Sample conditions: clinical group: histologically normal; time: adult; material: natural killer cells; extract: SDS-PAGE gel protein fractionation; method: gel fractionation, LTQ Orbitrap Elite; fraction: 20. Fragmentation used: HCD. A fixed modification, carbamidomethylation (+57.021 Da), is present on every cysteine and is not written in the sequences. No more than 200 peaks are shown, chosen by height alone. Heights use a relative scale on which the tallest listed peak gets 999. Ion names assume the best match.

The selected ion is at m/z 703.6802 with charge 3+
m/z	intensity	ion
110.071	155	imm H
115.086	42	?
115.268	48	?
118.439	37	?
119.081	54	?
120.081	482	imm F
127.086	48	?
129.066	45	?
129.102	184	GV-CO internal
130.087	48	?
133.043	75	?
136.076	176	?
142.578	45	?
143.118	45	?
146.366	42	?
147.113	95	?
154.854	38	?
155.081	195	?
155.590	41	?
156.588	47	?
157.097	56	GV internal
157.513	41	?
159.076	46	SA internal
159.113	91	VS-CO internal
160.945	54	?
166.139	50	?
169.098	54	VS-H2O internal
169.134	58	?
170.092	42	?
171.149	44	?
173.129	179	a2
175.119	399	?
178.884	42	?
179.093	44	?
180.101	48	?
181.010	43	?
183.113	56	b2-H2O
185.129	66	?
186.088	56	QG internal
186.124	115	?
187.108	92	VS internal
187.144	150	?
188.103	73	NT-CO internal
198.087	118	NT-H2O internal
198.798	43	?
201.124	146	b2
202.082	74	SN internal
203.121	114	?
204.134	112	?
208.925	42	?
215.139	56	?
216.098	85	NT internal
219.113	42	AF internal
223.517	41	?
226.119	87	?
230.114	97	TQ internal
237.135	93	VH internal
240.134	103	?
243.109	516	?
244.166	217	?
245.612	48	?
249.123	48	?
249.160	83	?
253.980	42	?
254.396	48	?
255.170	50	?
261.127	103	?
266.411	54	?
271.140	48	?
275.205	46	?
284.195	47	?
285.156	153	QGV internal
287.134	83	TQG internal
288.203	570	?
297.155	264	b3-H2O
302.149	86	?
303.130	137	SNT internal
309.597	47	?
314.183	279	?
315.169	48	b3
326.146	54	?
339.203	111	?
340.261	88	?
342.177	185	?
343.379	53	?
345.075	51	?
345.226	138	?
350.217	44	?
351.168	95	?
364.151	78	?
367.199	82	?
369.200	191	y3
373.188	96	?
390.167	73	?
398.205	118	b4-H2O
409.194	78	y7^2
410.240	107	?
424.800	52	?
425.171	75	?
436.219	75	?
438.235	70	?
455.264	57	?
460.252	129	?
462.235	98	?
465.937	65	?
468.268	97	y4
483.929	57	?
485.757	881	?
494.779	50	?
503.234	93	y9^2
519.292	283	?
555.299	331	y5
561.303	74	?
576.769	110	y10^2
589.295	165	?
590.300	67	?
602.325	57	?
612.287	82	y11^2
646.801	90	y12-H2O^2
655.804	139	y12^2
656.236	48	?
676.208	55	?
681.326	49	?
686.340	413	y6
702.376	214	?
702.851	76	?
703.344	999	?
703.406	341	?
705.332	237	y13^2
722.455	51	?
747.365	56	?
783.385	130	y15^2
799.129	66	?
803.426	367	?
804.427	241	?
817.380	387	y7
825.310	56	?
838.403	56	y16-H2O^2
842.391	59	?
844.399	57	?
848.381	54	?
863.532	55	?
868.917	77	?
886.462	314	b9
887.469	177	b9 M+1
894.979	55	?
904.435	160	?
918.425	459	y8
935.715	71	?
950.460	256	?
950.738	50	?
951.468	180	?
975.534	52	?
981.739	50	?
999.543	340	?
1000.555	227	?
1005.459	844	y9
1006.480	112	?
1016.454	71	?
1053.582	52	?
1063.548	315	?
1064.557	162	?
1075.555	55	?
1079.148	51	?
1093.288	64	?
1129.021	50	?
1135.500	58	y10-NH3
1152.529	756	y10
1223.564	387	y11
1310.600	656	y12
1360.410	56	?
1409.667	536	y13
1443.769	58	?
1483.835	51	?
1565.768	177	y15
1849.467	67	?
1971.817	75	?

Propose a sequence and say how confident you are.
LSNTQGVVSAFSTMMSVHRG
Confidence: very high
Other candidates: n/a